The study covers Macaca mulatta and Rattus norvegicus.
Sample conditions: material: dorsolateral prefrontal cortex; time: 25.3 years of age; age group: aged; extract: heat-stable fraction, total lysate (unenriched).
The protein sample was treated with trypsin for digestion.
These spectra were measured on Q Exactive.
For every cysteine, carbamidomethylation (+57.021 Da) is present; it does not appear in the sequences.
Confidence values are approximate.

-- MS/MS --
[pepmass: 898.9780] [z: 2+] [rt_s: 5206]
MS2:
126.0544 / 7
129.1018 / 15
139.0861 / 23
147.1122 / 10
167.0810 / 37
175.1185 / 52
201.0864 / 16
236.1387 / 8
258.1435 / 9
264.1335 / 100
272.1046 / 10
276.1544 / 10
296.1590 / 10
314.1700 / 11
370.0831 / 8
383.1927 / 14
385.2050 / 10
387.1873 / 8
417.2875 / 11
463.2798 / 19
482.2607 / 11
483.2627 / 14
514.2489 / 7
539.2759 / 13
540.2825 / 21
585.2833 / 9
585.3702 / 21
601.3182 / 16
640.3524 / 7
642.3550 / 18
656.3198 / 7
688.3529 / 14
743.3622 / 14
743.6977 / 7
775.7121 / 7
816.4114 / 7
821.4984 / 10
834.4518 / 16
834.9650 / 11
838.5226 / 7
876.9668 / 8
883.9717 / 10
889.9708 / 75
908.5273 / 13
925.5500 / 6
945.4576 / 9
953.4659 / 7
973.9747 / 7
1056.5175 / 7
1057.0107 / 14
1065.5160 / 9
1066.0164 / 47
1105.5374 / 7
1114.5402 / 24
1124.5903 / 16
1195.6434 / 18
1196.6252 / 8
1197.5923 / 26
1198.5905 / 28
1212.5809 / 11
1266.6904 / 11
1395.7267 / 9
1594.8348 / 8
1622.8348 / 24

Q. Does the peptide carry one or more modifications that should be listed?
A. None to report.

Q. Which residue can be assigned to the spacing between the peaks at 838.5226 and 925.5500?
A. The two peaks differ by 87.0274; this matches serine (S), residue mass 87.0320.

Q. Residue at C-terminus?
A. Arginine [R].

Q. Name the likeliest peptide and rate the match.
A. EALAEAASESPRPTLVR, 99%

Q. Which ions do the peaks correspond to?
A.
y1	175.1185
b2	201.0864
b3-H2O	296.1590
b3	314.1700
b4	385.2050
y8²⁺	463.2798
b5	514.2489
b6	585.2833
y5	585.3702
y12²⁺	642.3550
b7	656.3198
y7-NH3	821.4984
y16²⁺	834.4518
y7	838.5226
prec-H2O²⁺	889.9708
y8-NH3	908.5273
y8	925.5500
y11-NH3	1195.6434
b12	1212.5809
y13-NH3	1395.7267
a16	1594.8348
b16	1622.8348

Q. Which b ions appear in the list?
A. b2, b3, b4, b5, b6, b7, b12 and b16.

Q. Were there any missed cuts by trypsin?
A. None.